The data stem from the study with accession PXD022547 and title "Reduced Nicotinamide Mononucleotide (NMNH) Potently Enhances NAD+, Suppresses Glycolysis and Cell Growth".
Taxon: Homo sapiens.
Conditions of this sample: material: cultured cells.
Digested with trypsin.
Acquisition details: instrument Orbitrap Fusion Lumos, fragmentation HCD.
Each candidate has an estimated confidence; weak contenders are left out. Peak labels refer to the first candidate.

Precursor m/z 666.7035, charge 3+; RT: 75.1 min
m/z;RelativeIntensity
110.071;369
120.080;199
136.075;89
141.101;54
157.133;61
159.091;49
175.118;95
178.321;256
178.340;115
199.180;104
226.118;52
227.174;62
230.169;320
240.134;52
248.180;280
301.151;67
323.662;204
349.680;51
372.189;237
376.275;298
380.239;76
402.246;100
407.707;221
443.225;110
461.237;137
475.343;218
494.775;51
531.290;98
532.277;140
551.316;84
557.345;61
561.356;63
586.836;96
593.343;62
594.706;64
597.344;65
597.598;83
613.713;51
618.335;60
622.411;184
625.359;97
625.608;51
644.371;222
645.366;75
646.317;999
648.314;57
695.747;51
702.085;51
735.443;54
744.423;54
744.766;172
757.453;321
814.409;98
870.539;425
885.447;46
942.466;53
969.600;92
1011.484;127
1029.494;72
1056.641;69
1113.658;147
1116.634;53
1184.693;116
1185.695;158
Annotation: 175.118 = y1, 402.246 = y3, 531.290 = y4, 644.371 = y5, 757.453 = y6, 870.539 = y7, 969.600 = y8, 1056.641 = y9, 1113.658 = y10, 1184.693 = y11, 461.237 = b2, 532.277 = b3, 646.317 = b4, 814.409 = b6, 885.447 = b7, 942.466 = b8, 1029.494 = b9, 443.225 = b2-18, 1011.484 = b9-18, 199.180 = internal-IL-28, 227.174 = internal-IL, 240.134 = internal-PAA, 230.169 = whole tag, 1185.695 = y11 isotope
Sequence: (+229.16)-AC(+57.02)ANPAAGSVILLENLR
Confidence in the match: very high, 99%
Calculated monoisotopic mass: 1997.0931 Da
Share of listed intensity explained: 48%
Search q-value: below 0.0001
Observed mass: 1997.089 Da
Order taken from the database: A1-C2, P5-A6, N15-L16